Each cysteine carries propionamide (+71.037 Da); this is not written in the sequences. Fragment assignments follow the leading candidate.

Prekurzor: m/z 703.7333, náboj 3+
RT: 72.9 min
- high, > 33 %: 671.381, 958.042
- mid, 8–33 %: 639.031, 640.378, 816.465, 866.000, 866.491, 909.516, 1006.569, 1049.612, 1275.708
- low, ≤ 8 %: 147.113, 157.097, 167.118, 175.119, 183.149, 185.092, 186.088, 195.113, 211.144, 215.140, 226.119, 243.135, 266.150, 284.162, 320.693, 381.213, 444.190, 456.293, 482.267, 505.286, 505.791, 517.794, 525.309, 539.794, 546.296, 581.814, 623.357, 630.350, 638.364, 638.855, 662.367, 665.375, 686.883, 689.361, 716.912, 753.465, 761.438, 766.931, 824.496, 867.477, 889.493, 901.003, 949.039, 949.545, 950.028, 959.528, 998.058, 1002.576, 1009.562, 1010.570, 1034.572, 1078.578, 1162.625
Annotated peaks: 958.042 y18²⁺; 671.381 y19³⁺; 640.378 y6; 909.516 y17²⁺; 1006.569 y19²⁺; 816.465 y15²⁺; 866.000 y16²⁺; 1275.708 y12; 1049.612 y10; 639.031 y18³⁺; 175.119 y1; 195.113 b2; 766.931 y14²⁺; 167.118 a2; 949.545 y18-H2O²⁺ 13C; 185.092 PS internal; 320.693 y6²⁺; 824.496 y8; 959.528 b19-NH3²⁺; 753.465 y7; 456.293 y4; 157.097 PS-CO internal; 226.119 PQ internal; 284.162 PSV internal; 949.039 y18-H2O²⁺; 266.150 PSV-H2O internal; 998.058 y19-NH3²⁺; 183.149 LP-CO internal; 525.309 y10²⁺; 901.003 y17-NH3²⁺; 623.357 y6-NH3; 211.144 LP internal; 381.213 PPSV internal
Ranking:
* PPPSVVTRPEPQALPSPAIR (near certain)
Chemical formula: C95H157N27O27 | Monoisotopic mass: 2108.1742 Da | Error: +1.8 ppm | Matched intensity: 79% | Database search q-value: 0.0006

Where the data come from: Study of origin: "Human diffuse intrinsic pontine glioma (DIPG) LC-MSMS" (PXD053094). Sample organism: Homo sapiens. Sample details: material: anti-Flag immunoprecipitate from whole-cell lysate; extract: Flag affinity pull-down, SDS-PAGE gel bands. Proteins were subjected to digestion with trypsin. Data were collected with HCD fragmentation on Q Exactive HF.